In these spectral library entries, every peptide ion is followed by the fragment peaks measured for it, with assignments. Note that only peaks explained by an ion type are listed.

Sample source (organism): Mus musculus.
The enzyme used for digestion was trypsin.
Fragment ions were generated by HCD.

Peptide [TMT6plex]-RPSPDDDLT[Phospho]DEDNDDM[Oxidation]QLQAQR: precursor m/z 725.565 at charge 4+
101.072 22 immonium Q
102.056 9 immonium E
158.093 9 y1-NH3
175.120 46 y1
200.104 9 internal QA
230.171 20 intact tag
286.152 9 y2-NH3
303.178 15 y2
374.216 41 y3
386.271 13 b1
391.722 31 b5²⁺
449.236 31 b6²⁺
485.248 10 y4-NH3
502.275 55 y4
506.750 100 b7²⁺
553.332 12 b3-NH3
563.296 14 b8²⁺
604.812 20 b9-H3PO4²⁺
615.359 41 y5
662.324 46 b10-H3PO4²⁺
662.826 64 b10-H3PO4²⁺ iso1
743.417 19 y6
784.360 14 b12-H3PO4²⁺
784.860 18 b12-H3PO4²⁺ iso1
826.453 12 y7-CH4SO
956.404 9 b15-H3PO4²⁺
956.905 12 b15-H3PO4²⁺ iso1
Reliability: 99%

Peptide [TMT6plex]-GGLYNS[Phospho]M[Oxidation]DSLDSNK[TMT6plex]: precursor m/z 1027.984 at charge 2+
230.171 100 intact tag
287.192 11 b1
316.219 7 a2
344.214 17 b2
376.277 21 y1
429.303 25 a3
457.298 26 b3
490.319 11 y2
577.352 43 y3
592.368 19 a4
620.361 20 b4
692.381 10 y4
734.405 16 b5
803.431 9 b6-H3PO4
805.465 6 y5
892.495 17 y6
Reliability: 98%

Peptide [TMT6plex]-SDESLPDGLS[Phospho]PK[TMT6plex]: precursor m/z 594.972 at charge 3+
185.093 13 internal PD-CO
213.088 25 internal PD
230.171 34 intact tag
237.169 24 y2²⁺
270.109 24 internal PDG
271.679 12 y3-H3PO4²⁺
317.203 7 b1
328.222 6 y4-H3PO4²⁺
376.277 41 y1
414.246 7 y6-H3PO4²⁺
432.231 30 b2
462.773 14 y7-H3PO4²⁺
473.330 83 y2
533.279 11 a3
542.352 23 y3-H3PO4
561.274 49 b3
620.311 29 a4
630.295 31 b4-H2O
648.306 100 b4
655.436 7 y4-H3PO4
712.459 17 y5-H3PO4
733.395 44 a5
743.379 10 b5-H2O
761.390 40 b5
827.485 16 y6-H3PO4
924.539 9 y7-H3PO4
973.472 6 b7
1030.492 7 b8
Reliability: 99%

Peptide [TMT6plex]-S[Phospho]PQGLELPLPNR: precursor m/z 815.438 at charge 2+
101.072 6 immonium Q
102.056 10 immonium E
112.088 5 immonium R-NH3
175.119 16 y1
230.171 100 intact tag
369.191 19 y3-NH3
386.216 15 y3
397.170 19 b1
596.353 23 y5
709.440 24 y6
766.444 33 precursor-H3PO4²⁺
921.428 5 b6
1008.585 12 y9
1233.701 39 y11
Reliability: 99%